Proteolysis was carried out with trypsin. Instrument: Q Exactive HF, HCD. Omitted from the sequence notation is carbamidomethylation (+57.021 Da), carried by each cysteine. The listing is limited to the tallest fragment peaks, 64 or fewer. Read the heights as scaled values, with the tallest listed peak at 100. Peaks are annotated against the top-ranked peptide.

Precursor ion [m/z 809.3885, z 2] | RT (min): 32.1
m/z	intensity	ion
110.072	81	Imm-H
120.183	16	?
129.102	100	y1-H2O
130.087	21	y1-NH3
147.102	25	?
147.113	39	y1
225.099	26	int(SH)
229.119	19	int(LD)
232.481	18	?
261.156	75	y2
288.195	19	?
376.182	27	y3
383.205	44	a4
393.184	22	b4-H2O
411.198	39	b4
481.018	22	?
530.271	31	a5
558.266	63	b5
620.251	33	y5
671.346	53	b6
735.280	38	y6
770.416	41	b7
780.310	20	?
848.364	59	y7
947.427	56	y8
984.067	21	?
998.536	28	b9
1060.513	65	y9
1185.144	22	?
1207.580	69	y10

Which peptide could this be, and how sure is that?
VSSHFLVLDEDDNK
Assignment confidence: confident